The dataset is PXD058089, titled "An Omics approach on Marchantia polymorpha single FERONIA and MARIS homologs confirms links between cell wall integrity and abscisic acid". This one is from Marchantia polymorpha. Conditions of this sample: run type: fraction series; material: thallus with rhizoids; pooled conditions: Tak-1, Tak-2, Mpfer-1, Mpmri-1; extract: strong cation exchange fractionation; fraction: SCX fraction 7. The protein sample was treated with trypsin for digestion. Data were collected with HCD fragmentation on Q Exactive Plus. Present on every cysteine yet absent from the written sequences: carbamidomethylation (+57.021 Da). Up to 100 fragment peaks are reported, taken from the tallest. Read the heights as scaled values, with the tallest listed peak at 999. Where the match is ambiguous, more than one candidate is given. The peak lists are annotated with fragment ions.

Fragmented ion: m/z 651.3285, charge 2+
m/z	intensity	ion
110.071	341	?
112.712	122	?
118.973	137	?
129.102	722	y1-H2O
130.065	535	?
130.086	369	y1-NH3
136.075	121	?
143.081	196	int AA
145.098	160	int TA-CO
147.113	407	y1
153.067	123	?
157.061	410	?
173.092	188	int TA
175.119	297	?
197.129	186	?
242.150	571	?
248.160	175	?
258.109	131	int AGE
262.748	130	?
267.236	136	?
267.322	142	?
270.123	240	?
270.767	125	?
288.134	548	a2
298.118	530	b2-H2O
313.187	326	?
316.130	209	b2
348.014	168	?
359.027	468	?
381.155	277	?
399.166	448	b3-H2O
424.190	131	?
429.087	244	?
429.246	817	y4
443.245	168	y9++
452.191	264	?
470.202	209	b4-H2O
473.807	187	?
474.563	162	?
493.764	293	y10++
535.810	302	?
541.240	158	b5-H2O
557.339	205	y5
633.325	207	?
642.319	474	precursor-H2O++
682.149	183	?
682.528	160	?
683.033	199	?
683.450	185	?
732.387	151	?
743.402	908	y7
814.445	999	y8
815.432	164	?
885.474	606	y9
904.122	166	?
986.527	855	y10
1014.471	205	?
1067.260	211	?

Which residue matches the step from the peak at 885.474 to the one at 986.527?
Peak-to-peak difference 101.053; matches threonine (T), residue mass 101.048.

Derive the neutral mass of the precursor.
1300.642 Da, calculated as (m/z − 1.00728) × 2.

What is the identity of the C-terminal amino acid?
Residue: lysine (K).

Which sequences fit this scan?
{"EWTAAGEKPGQK": "near certain"}

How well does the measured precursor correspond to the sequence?
The theoretical value, m/z 651.3279, yields a relative error of +1.0 ppm.

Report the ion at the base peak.
It is y8 at m/z 814.445: the last 8 residues (AGEKPGQK), charge 1+.

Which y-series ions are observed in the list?
y1, y4, y5, y7, y8, y9 and y10.

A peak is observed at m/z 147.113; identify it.
The annotation at m/z 147.113 is y1, which stands for the last residue (K), charge 1+.